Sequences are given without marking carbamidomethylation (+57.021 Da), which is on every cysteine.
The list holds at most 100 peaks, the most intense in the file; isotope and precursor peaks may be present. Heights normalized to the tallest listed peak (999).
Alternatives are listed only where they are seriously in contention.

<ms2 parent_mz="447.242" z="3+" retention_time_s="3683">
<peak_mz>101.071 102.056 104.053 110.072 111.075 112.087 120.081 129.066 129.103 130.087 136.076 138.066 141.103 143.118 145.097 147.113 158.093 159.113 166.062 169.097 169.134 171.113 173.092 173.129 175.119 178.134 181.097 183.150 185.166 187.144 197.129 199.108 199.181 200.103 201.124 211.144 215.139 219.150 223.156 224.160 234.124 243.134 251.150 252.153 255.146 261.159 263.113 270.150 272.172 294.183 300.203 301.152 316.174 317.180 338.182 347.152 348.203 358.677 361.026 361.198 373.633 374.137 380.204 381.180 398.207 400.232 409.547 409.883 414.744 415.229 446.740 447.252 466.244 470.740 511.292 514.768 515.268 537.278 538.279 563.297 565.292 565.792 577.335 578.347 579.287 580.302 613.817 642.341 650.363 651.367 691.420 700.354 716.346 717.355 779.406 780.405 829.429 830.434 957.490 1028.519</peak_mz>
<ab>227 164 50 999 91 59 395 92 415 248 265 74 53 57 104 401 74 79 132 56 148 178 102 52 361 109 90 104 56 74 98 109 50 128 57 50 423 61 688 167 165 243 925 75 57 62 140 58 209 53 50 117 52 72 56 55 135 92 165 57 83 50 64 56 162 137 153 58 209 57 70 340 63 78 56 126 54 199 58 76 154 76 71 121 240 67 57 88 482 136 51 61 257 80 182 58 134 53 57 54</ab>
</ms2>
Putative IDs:
#1 LPTAQIH(+15.99)YQPR (more likely than not)
Precursor neutral mass: 1338.704 Da
Ions assigned: 101.071 -> immonium Q, 110.072 -> immonium H, 111.075 -> immonium H isotope, 112.087 -> immonium R-NH3, 136.076 -> immonium Y, 158.093 -> y1-NH3, 175.119 -> y1, 183.150 -> a2, 211.144 -> b2, 255.146 -> y2-NH3, 272.172 -> y2, 294.183 -> b3-H2O, 301.152 -> internal-TAQ, 358.677 -> y5 2+, 398.207 -> internal-PTAQ, 400.232 -> y3, 409.547 -> y10 3+, 409.883 -> y10 3+ isotope, 466.244 -> internal-AQIH(+15.99), 470.740 -> b8 2+, 511.292 -> b5, 514.768 -> y8 2+, 515.268 -> y8 2+ isotope, 563.297 -> y4, 565.292 -> y9 2+, 565.792 -> y9 2+ isotope, 613.817 -> y10 2+, 716.346 -> y5, 717.355 -> y5 isotope, 829.429 -> y6, 830.434 -> y6 isotope, 957.490 -> y7, 1028.519 -> y8

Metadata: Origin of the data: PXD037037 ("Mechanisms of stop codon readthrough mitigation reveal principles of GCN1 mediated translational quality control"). Organisms in this study: Caenorhabditis elegans and Homo sapiens. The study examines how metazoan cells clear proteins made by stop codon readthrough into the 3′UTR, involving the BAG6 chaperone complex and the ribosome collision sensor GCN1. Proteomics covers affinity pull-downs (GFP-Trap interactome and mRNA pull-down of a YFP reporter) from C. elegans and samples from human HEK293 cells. Proteins were proteolysed with trypsin. Instrument: Q Exactive HF, HCD.